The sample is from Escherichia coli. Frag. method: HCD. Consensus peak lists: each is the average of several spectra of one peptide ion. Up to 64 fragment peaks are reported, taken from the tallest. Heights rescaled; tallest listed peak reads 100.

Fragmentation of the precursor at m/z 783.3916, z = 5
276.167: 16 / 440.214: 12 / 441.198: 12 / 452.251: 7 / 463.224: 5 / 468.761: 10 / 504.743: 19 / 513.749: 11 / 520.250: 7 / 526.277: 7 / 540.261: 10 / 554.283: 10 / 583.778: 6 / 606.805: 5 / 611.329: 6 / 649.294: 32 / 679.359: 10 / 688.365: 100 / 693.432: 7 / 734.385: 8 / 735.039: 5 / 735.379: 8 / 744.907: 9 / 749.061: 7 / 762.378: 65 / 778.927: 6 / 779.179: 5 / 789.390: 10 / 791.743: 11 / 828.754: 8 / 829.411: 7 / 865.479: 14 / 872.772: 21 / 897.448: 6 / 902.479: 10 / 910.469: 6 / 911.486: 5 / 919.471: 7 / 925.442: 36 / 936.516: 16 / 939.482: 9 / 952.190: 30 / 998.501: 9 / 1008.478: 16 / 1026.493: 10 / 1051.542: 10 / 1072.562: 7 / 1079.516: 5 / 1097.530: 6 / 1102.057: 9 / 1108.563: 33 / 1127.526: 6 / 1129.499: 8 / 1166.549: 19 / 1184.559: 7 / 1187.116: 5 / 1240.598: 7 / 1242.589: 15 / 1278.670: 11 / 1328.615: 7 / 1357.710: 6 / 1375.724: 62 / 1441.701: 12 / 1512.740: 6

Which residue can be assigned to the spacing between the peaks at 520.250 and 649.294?
A gap of 129.044 fits glutamate (E), residue mass 129.043.

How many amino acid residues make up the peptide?
Residues: 37.

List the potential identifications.
1. AHPDVELYTASIDQGLN[Deamidated]EHGYIIPGLGDAGDKIFGTK (almost certain, 99%)

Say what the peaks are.
int(PGLGD) (440.214) | int(PDVE) (441.198) | y(4) (452.251) | b(8)++ (463.224) | y(9)++ (468.761) | b(9)-H2O++ (504.743) | b(9)++ (513.749) | b(5) (520.250) | y(10)++ (526.277) | b(10)-H2O++ (540.261) | int(PDVEL) (554.283) | b(11)-H2O++ (583.778) | y(12)++ (611.329) | b(6) (649.294) | y(14)-H2O++ (679.359) | y(14)++ (688.365) | y(6) (693.432) | a(7) (734.385) | y(21)+++ (735.039) | y(21)+++ isotope (735.379) | y(15)++ (744.907) | b(7) (762.378) | y(23)+++ (791.743) | y(8) (865.479) | y(25)+++ (872.772) | a(8) (897.448) | y(18)-H2O++ (902.479) | y(26)+++ (910.469) | y(18)++ (911.486) | b(8) (925.442) | y(9) (936.516) | y(27)+++ (939.482) | a(9) (998.501) | b(9)-H2O (1008.478) | b(9) (1026.493) | y(10) (1051.542) | b(10)-H2O (1079.516) | b(10) (1097.530) | y(21)++ (1102.057) | y(11) (1108.563) | b(11)-H2O (1166.549) | b(11) (1184.559) | y(23)++ (1187.116) | y(13) (1278.670) | y(14)-H2O (1357.710) | y(14) (1375.724)

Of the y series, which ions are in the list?
y4, y6, y8, y9, y10, y11, y12, y13, y14, y15, y18, y21, y23, y25, y26 and y27.

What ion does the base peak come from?
The ion y(14)++ accounts for m/z 688.365: the last 14 residues (PGLGDAGDKIFGTK), charge 2+.